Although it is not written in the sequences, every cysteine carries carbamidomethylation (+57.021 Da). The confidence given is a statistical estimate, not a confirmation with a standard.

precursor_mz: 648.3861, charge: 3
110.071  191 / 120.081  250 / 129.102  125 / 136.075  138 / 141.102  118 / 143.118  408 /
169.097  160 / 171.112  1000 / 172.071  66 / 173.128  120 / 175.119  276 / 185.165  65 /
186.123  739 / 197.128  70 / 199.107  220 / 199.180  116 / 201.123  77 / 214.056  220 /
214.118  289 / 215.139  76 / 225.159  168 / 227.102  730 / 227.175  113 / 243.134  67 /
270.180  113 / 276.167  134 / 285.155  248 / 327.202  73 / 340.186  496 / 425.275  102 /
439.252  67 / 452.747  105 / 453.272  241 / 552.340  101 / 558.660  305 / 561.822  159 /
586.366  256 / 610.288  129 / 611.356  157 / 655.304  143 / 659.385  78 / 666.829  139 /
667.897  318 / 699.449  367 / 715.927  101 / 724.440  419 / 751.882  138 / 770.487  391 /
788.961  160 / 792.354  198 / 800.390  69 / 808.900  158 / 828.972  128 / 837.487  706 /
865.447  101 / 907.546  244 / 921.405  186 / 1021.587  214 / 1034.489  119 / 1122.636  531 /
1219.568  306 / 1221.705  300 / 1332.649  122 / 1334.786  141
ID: VAVPEILVTNHAIANLIR
ID confidence: very strong, 99%
Lower-ranked matches: nothing close
Modifications: none
Elemental formula: C88H151N25O24
Theoretical neutral mass: 1942.1364 Da
Mass error: +0.0 ppm
Matched intensity: 66%
Bonds covered: 13 of 17
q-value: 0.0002
Neutral mass: 1942.136 Da
Stretches of unproven order: V1-A2, A14-I17
Peaks accounted for:
b2	171.11
internal-PE	227.10
y15++	837.49
y10	1122.64
internal-PEI	340.19
y13++	724.44
a2	143.12
y7	770.49
y6	699.45
y12++	667.90
y15+++	558.66
y11	1221.71
y1	175.12
y5	586.37
y8	907.55
internal-PEIL	453.27
internal-PE-CO	199.11
y9	1021.59
imm H	110.07
y14++	788.96
y10++	561.82
y11++	611.36
y12	1334.79
y15-NH3++	828.97
internal-VT-CO	173.13
internal-IL-CO	199.18
b3	270.18
internal-IL	227.18
y13-NH3++	715.93
internal-PEILV	552.34
y12-NH3++	659.39
internal-VT	201.12
internal-EI-CO	215.14
internal-VP	197.13
internal-VPEI	439.25
internal-EI	243.13

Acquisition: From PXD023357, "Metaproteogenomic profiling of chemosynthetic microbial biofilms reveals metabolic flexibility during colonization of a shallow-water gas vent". Experimental condition: organism: microbial mat metagenome (Epsilon- and Gammaproteobacteria); material: filamentous microbial biofilm; setting: shallow-water marine gas vent, about 3 m depth; extract: total protein, Laemmli buffer and urea, in-gel trypsin digest; method: label-free nanoLC-MS/MS, C18, Q Exactive HF, data-dependent acquisition. Digested with trypsin.